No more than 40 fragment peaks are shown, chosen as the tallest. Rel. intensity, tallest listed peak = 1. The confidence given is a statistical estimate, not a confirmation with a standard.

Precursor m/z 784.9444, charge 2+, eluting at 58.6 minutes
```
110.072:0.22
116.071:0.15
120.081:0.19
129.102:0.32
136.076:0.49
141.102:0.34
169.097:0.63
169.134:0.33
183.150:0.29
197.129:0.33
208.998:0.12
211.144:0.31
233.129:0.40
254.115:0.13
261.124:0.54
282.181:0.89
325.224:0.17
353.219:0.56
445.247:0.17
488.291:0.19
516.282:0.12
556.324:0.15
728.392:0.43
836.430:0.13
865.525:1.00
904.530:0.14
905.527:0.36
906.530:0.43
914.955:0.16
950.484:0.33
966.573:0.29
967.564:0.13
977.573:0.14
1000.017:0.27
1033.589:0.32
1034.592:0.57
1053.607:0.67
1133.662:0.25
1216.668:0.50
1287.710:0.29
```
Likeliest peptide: APLAYSTPLVAARAAP
How sure: 0.99
Modified residues: none
Chemical formula: C72H117N19O20
Intensity explained: 52%
Backbone bonds with an ion: 8 of 15
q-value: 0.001
Species: Hermetia illucens
Neutral mass: 1567.874 Da
Order not fixed by the main ion series: A1-P2, P8-V10, A11-A15
Peak identities:
```
110.072:0.22 [none]
116.071:0.15 [y1]
120.081:0.19 [none]
129.102:0.32 [none]
136.076:0.49 [immonium Y]
141.102:0.34 [a2]
169.097:0.63 [b2]
169.134:0.33 [none]
183.150:0.29 [int. PL-CO]
197.129:0.33 [none]
208.998:0.12 [none]
211.144:0.31 [int. PL]
233.129:0.40 [none]
254.115:0.13 [none]
261.124:0.54 [none]
282.181:0.89 [b3]
325.224:0.17 [a4]
353.219:0.56 [b4]
445.247:0.17 [int. PLAY]
488.291:0.19 [none]
516.282:0.12 [b5]
556.324:0.15 [y6]
728.392:0.43 [none]
836.430:0.13 [none]
865.525:1.00 [y9]
904.530:0.14 [none]
905.527:0.36 [none]
906.530:0.43 [none]
914.955:0.16 [none]
950.484:0.33 [none]
966.573:0.29 [y10]
967.564:0.13 [none]
977.573:0.14 [none]
1000.017:0.27 [none]
1033.589:0.32 [none]
1034.592:0.57 [none]
1053.607:0.67 [y11]
1133.662:0.25 [none]
1216.668:0.50 [y12]
1287.710:0.29 [y13]
```

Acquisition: The specimen is from Hermetia illucens. The study looks for antimicrobial peptides that black soldier fly larvae make when challenged with the sulfate-reducing bacterium Desulfovibrio vulgaris. Fifth-instar larvae injected with D. vulgaris were compared with untreated control larvae by peptidomics, and upregulated peptides were screened as antimicrobial candidates. Conditions of this sample: material: whole larvae; time: fifth-instar larvae, 24 h after challenge; treatment: untreated control; extract: 8 M urea lysate, ultrafiltration filtrate (peptides). A protease was not used on the sample before the peptides were measured. Instrument used: Q Exactive HF-X. Fragmentation used: HCD.